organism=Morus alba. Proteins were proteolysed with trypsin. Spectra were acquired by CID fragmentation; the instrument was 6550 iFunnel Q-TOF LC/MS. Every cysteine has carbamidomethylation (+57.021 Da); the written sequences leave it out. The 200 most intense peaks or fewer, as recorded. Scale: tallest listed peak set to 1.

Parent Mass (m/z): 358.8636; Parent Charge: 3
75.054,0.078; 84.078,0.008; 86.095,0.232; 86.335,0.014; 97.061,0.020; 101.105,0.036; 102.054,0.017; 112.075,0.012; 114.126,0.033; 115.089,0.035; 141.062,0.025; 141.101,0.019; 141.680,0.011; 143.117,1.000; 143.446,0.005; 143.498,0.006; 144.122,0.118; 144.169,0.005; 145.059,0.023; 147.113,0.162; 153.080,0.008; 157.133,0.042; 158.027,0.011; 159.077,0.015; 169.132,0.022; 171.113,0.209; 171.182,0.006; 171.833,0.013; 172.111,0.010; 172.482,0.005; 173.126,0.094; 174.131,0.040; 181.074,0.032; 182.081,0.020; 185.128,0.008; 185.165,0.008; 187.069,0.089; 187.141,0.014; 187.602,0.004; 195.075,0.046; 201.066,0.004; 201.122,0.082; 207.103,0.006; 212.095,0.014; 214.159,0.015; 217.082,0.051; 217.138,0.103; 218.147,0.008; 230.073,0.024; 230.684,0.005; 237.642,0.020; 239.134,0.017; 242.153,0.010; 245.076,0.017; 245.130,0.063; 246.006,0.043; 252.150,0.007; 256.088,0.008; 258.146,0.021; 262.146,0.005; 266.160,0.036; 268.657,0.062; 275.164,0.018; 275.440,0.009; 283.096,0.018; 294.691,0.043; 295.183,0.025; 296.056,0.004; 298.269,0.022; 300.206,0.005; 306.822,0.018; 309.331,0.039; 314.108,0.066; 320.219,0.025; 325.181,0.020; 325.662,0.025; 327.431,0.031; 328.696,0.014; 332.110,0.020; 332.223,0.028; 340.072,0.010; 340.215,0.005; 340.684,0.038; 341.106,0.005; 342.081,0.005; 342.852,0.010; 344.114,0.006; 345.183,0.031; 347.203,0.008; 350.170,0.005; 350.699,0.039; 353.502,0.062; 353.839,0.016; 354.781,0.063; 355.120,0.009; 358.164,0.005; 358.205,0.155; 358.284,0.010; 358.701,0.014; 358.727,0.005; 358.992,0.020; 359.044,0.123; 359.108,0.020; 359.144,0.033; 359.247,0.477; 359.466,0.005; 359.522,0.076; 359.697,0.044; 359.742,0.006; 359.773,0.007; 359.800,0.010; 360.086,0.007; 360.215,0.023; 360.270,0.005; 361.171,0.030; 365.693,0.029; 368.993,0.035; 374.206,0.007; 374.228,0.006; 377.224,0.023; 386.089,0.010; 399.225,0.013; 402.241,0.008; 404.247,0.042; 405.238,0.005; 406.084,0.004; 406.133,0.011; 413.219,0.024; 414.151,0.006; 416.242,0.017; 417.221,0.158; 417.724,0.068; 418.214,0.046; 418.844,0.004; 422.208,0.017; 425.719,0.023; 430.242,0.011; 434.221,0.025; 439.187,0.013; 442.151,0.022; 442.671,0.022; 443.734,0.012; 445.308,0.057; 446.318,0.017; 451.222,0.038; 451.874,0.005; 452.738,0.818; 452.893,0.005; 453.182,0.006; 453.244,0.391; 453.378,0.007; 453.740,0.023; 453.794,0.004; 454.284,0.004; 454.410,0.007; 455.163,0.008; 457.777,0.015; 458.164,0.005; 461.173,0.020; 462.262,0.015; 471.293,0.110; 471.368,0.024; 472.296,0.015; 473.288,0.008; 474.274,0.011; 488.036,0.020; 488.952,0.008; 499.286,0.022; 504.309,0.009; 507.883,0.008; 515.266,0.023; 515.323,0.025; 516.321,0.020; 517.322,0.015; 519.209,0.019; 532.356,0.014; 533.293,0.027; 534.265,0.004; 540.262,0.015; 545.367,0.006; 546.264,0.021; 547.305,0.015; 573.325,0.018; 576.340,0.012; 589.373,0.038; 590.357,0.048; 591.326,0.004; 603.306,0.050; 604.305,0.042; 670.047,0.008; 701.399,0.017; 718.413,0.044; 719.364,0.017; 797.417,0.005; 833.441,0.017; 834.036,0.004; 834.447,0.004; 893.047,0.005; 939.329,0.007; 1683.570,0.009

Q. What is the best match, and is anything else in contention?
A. GIADEGSIGKK (firm, 99%)

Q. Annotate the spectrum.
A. 147.113 is y1; 332.223 is y3; 445.308 is y4; 532.356 is y5; 589.373 is y6; 295.183 is y6++; 718.413 is y7; 833.441 is y8; 417.221 is y8++; 452.738 is y9++; 171.113 is b2; 242.153 is b3; 515.323 is y5-NH3; 350.699 is y7-H2O++; 443.734 is y9-H2O++; 143.117 is a2; 214.159 is a3; 145.059 is internal GS; 157.133 is internal IA-CO; 159.077 is internal AD-CO; 173.126 is internal SI-CO; 185.128 is internal IA; 187.069 is internal AD; 201.122 is internal SI; 217.082 is internal DE-CO; 245.076 is internal DE; 258.146 is internal GSI; 86.095 is immonium L/I; 102.054 is immonium E; 144.122 is a2 isotope; 417.724 is y8++ isotope; 834.447 is y8 isotope

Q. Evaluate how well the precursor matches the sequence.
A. From the calculated m/z, 358.8645, an error of -2.5 ppm follows.

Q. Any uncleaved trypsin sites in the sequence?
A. Total missed: 1 (after K10).